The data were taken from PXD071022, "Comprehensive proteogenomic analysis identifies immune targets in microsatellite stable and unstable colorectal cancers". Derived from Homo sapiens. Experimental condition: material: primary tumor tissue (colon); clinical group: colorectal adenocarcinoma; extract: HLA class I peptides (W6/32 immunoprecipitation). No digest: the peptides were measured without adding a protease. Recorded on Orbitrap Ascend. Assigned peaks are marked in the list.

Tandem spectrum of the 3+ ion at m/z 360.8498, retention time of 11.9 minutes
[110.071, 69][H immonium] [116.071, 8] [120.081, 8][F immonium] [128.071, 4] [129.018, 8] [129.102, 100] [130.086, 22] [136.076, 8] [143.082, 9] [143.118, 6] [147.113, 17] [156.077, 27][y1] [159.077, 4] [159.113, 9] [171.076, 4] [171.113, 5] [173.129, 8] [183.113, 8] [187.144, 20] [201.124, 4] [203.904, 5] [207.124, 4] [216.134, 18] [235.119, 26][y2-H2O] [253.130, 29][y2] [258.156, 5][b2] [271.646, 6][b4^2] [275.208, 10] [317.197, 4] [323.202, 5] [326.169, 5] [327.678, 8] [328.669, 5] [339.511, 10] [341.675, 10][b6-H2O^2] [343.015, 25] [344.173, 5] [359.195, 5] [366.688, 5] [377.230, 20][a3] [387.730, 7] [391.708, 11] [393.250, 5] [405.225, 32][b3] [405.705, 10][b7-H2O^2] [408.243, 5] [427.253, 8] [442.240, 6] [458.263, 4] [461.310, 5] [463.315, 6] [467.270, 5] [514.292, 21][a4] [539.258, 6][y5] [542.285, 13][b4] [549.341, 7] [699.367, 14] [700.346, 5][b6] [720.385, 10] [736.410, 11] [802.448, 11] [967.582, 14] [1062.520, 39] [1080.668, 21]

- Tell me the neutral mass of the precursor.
  It is 1079.528 Da, since (m/z − 1.00728) × 3 gives that value.

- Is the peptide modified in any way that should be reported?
  No modification to report.

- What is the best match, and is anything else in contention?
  {"RTFHTGQPH": 0.99}

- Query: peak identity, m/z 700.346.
  For m/z 700.346, the assignment is b6: the first 6 residues (RTFHTG), charge 1+.

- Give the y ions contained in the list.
  y1, y2 and y5.

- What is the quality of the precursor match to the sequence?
  The m/z calculates to 360.8493, so the error is +1.4 ppm.